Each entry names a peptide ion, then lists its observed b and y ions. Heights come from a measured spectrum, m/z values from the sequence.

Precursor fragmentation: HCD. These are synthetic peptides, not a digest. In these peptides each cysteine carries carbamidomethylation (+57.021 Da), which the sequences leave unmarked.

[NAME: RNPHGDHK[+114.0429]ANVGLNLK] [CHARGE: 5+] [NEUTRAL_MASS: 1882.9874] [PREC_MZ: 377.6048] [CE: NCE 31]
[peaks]
(147.113,789) (y1)
(187.624,20) (y3(2+))
(244.166,60) (y4(2+))
(253.135,260) (b4(2+))
(260.197,649) (y2)
(271.151,400) (b2)
(272.128,649) (b7(3+))
(281.646,90) (b5(2+))
(339.159,430) (b6(2+))
(352.841,50) (b8(3+))
(368.204,240) (b3)
(374.240,999) (y3)
(376.520,340) (b9(3+))
(407.689,589) (b7(2+))
(414.534,320) (b10(3+))
(447.557,90) (b11(3+))
(466.564,70) (b12(3+))
(487.324,559) (y4)
(504.259,30) (b13(3+))
(505.263,310) (b4)
(528.758,150) (b8(2+))
(544.345,749) (y5)
(562.284,80) (b5)
(564.276,440) (b9(2+))
(621.298,280) (b10(2+))
(643.414,30) (y6)
(670.832,40) (b11(2+))
(677.311,490) (b6)
(699.343,70) (b12(2+))
(814.370,180) (b7)
$$$$

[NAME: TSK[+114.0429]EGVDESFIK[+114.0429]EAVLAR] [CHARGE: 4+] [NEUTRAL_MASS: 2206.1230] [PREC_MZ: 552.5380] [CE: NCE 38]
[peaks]
(175.119,340) (y1)
(189.087,140) (b2)
(229.658,20) (y4(2+))
(246.156,310) (y2)
(309.148,30) (b5(2+))
(359.240,729) (y3)
(431.225,70) (b3)
(450.767,140) (y7(2+))
(458.309,519) (y4)
(480.717,20) (b8(2+))
(507.309,110) (y8(2+))
(529.346,729) (y5)
(560.267,70) (b4)
(580.843,40) (y9(2+))
(617.289,50) (b5)
(658.388,999) (y6)
(716.357,80) (b6)
(831.384,60) (b7)
(900.526,599) (y7)
(960.427,20) (b8)
(1013.610,190) (y8)
(1047.459,30) (b9)
(1160.679,50) (y9)
(1247.711,20) (y10)
$$$$

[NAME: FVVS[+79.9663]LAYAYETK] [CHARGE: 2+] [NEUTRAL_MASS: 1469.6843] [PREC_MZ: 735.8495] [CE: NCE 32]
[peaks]
(147.113,330) (y1)
(247.144,999) (b2)
(248.160,500) (y2)
(377.203,190) (y3)
(540.266,410) (y4)
(611.304,539) (y5)
(774.367,769) (y6)
(845.404,809) (y7)
(958.488,240) (y8)
(1125.486,240) (y9)
(1224.555,70) (y10)
$$$$

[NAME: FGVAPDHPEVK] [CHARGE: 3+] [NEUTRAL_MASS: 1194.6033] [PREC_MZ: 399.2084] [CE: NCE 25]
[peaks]
(147.113,90) (y1)
(205.097,240) (b2)
(236.642,20) (y4(2+))
(246.181,190) (y2)
(304.166,80) (b3)
(305.171,50) (y5(2+))
(362.685,20) (y6(2+))
(375.203,20) (b4)
(411.211,999) (y7(2+))
(446.730,719) (y8(2+))
(472.277,240) (y4)
(496.264,60) (y9(2+))
(524.775,260) (y10(2+))
(609.336,120) (y5)
(724.362,80) (y6)
(821.415,390) (y7)
(892.452,110) (y8)
$$$$

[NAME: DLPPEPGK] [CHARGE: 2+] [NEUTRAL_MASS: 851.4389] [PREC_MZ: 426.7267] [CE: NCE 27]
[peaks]
(147.113,30) (y1)
(204.134,20) (y2)
(229.118,100) (b2)
(264.145,10) (y5(2+))
(301.187,140) (y3)
(312.671,999) (y6(2+))
(527.282,160) (y5)
(624.335,619) (y6)
$$$$

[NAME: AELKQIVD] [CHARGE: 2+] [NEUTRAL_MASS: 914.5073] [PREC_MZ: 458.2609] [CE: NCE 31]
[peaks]
(134.045,340) (y1)
(201.087,420) (b2)
(233.113,260) (y2)
(314.171,90) (b3)
(442.266,260) (b4)
(570.325,839) (b5)
(602.351,90) (y5)
(683.409,999) (b6)
(715.435,170) (y6)
$$$$

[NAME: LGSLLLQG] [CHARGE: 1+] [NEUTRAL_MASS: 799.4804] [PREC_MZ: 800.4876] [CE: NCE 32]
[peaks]
(171.113,40) (b2)
(204.098,230) (y2)
(258.145,460) (b3)
(317.182,150) (y3)
(371.229,999) (b4)
(430.266,40) (y4)
(484.313,749) (b5)
(597.397,130) (b6)
(725.456,40) (b7)
$$$$

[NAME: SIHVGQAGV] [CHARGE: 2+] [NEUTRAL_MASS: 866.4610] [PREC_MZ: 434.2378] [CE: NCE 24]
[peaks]
(118.086,440) (y1)
(175.108,789) (y2)
(201.123,40) (b2)
(246.145,160) (y3)
(311.669,30) (b6(2+))
(338.182,180) (b3)
(347.188,140) (b7(2+))
(375.698,230) (b8(2+))
(437.251,170) (b4)
(494.272,50) (b5)
(530.293,20) (y6)
(622.331,400) (b6)
(667.352,80) (y7)
(693.368,849) (b7)
(750.389,999) (b8)
$$$$

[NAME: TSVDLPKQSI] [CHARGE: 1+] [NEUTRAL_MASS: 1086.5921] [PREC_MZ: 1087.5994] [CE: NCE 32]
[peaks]
(132.102,20) (y1)
(189.087,60) (b2)
(288.155,20) (b3)
(347.193,120) (y3)
(403.182,260) (b4)
(475.287,100) (y4)
(516.266,60) (b5)
(572.340,999) (y5)
(613.319,20) (b6)
(685.424,120) (y6)
(741.414,20) (b7)
(800.451,30) (y7)
(869.473,200) (b8)
(899.520,10) (y8)
(956.505,80) (b9)
$$$$

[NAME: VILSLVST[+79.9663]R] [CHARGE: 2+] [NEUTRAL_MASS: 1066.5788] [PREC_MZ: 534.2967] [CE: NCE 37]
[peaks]
(175.119,440) (y1)
(213.160,999) (b2)
(326.244,70) (b3)
(328.162,40) (y5(2+))
(413.276,70) (b4)
(443.165,70) (y3)
(542.233,140) (y4)
(655.317,150) (y5)
(742.349,370) (y6)
(855.434,380) (y7)
(968.518,40) (y8)
$$$$

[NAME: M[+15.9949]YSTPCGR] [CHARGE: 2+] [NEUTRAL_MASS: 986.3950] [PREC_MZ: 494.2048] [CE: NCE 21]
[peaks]
(232.140,40) (y2)
(245.116,50) (y4(2+))
(311.106,609) (b2)
(392.171,30) (y3)
(398.138,140) (b3)
(489.224,599) (y4)
(499.186,90) (b4)
(590.271,340) (y5)
(677.304,999) (y6)
(840.367,130) (y7)
$$$$